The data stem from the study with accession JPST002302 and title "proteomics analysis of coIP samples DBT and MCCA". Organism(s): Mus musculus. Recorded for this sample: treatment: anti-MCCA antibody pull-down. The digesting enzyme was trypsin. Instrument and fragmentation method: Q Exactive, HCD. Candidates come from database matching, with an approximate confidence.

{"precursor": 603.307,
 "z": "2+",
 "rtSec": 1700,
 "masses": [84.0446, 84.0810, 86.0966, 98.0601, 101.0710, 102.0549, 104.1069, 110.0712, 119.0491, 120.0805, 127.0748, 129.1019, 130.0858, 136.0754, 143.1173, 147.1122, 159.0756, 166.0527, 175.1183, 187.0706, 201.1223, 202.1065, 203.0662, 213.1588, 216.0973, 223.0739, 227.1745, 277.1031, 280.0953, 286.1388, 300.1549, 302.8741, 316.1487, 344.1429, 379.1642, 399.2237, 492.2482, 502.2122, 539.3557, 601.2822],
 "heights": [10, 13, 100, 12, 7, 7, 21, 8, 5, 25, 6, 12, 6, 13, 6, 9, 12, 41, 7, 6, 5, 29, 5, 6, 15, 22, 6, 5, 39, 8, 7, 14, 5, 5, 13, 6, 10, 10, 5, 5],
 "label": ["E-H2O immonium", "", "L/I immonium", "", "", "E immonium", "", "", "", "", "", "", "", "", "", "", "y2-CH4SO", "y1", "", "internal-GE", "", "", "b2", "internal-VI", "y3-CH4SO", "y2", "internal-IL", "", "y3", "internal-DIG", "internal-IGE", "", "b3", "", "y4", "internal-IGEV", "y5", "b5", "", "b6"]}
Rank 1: SDIGEVILVGGM(+15.99)
Match confidence: 99%
Calculated monoisotopic mass: 1204.6009 Da
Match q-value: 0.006
Protein match: Stress-70 protein, mitochondrial (Hspa9, P38647)
Neutral mass: 1204.599 Da
Specificity: one end was not made by the enzyme
Order not fixed by the main ion series: S1-D2, G4-E5